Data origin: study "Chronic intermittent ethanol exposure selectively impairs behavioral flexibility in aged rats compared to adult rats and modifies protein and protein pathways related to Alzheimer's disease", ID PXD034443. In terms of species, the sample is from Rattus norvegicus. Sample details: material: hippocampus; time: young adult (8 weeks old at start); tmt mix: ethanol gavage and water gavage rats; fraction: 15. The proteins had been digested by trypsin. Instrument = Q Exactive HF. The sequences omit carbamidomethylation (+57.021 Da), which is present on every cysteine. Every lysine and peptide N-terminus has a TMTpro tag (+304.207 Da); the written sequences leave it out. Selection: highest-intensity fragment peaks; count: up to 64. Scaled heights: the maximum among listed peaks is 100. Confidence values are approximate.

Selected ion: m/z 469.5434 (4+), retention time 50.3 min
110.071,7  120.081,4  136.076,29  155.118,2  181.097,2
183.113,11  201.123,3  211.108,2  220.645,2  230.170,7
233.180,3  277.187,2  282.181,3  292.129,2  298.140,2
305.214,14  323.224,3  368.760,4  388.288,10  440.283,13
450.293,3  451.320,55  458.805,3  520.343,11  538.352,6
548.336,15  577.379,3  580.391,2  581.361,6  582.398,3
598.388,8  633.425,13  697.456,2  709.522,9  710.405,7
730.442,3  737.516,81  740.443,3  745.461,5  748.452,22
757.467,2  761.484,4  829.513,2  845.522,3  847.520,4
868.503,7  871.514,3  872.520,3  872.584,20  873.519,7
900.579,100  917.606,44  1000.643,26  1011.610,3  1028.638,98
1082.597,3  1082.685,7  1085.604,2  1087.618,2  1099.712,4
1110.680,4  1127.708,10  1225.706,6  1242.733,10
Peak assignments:
y1 +K: 451.320
y2 +S(-h2o): 520.343
y3 +L: 633.425
y4 +D: 748.452
y5 +V: 847.520
b1 +K: 737.516
b2 +Y: 900.579
b3 +Q: 1028.638
b4 +V: 1127.708
b5 +D: 1242.733
y4-H2O: 730.442
y5-H2O: 829.513
b3-NH3: 1011.610
b4-NH3: 1110.680
b5-NH3: 1225.706
a1: 709.522
a2: 872.584
a3: 1000.643
a4: 1099.712
LS(-h2o)-CO internal: 155.118
LS(-h2o) internal: 183.113
YQ internal: 292.129
DLS(-h2o) internal: 298.140
Y immonium: 136.076
whole tag: 305.214
Ranking:
1) KYQVDLS(-h2o)K (favoured, 70%)
2) none of these (outside chance, 30%)